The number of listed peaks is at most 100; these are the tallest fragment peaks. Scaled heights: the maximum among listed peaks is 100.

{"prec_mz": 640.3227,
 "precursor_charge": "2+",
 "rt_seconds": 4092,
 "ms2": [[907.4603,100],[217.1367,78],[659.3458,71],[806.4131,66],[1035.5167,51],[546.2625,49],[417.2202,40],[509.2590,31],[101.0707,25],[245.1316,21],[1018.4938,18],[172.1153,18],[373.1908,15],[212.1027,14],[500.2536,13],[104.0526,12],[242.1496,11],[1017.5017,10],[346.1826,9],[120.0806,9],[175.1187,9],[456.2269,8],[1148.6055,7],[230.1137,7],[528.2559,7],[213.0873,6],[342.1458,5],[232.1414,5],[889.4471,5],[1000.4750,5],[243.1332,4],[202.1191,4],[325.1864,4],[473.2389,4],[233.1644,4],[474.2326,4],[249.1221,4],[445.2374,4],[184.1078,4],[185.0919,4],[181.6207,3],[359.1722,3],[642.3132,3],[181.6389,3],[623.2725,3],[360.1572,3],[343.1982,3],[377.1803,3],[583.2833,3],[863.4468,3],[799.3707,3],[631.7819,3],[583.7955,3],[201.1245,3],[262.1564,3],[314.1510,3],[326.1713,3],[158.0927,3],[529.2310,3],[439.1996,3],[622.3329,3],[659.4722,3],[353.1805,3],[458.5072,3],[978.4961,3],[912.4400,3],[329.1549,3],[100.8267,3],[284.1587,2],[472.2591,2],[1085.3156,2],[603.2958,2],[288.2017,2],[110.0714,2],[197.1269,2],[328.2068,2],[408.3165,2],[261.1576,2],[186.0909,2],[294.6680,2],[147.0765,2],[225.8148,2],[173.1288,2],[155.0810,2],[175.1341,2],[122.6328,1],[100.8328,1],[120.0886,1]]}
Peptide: MLQTFLEANGR
Certainty: 0.99
Could also be: none in contention
Modifications: none | Precursor mass error: -6.4 ppm | Bond coverage: 10 of 10 | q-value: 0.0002 | Protein's organism: Arabidopsis thaliana | Order taken from the database: none
Identified fragments: y8 at 907.46 | a2 at 217.14 | y6 at 659.35 | y7 at 806.41 | y9 at 1035.52 | y5 at 546.26 | y4 at 417.22 | y9-18^2+ at 509.26 | imm Q at 101.07 | b2 at 245.13 | y9-17 at 1018.49 | b3 at 373.19 | int(QT-18) at 212.10 | imm M at 104.05 | int(LQ) at 242.15 | y9-18 at 1017.50 | y3 at 346.18 | imm F at 120.08 | y1 at 175.12 | b4-18 at 456.23 | y10 at 1148.61 | int(QT) at 230.11 | y5-18 at 528.26 | y2 at 232.14 | y8-18 at 889.45 | int(LE) at 243.13 | int(QT-28) at 202.12 | int(LQT-18) at 325.19 | int(FL-28) at 233.16 | b4 at 474.23 | int(TF) at 249.12 | int(QTF-18) at 359.17 | y6-17 at 642.31 | int(LQT) at 343.20 | int(QTF) at 377.18 | y1-17 at 158.09 | y5-17 at 529.23 | y3-17 at 329.15 | b5-18 at 603.30 | int(FL) at 261.16

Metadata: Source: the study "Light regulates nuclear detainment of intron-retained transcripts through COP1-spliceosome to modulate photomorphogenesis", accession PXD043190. The sample analysed here came from Arabidopsis thaliana. The sample: genotype: DCS3 overexpression (HA tag); treatment: immunoprecipitation bait DCS3 (HA tag). Protein digestion was performed with trypsin. Instrument = Orbitrap Fusion; fragmentation = HCD.